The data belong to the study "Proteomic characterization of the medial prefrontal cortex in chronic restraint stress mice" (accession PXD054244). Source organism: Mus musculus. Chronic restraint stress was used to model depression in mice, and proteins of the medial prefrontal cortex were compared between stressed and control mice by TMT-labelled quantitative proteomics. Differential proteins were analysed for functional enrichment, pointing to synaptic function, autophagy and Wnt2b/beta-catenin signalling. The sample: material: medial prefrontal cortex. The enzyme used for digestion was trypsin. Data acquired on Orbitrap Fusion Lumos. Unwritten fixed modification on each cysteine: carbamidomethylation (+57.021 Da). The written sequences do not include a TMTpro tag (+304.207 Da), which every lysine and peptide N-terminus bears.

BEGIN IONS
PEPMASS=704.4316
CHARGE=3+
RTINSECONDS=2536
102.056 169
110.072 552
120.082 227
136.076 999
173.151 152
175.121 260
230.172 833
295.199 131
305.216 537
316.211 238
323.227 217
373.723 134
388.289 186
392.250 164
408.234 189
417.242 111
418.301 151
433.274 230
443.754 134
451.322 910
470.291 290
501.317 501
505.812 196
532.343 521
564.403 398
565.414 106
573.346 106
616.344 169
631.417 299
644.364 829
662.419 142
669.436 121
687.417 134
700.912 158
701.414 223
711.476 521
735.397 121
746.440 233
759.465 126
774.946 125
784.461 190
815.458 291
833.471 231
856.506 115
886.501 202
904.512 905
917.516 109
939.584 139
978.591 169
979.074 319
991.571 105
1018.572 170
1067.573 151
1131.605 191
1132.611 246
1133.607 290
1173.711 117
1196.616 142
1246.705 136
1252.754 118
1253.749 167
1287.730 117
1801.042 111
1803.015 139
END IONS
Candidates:
* SKDAYNIFLK: high, 99%
Mods: only the fixed ones; Molecular formula: C80[13C]21H162N16[15N]6O25; Monoisotopic mass: 2110.2608 Da; Precursor mass error: +5.8 ppm; Cleavages seen: 7 of 9; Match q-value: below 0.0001; From protein: Leucine-rich PPR motif-containing protein, mitochondrial (Lrpprc, Q6PB66); Location: 1047-1056; Protein's organism: Mus musculus; Precursor neutral mass: 2110.273 Da; Residues whose order the peaks leave open: K2-D3, Y5-N6
Peak annotations: [(451.322, "y1"), (564.403, "y2"), (711.476, "y3"), (392.250, "b1"), (939.584, "b3"), (470.291, "b3^2"), (505.812, "b4^2"), (1287.730, "b6"), (644.364, "b6^2"), (700.912, "b7^2"), (120.082, "imm F"), (136.076, "imm Y"), (305.216, "tag ion"), (701.414, "b7^2 M+1")]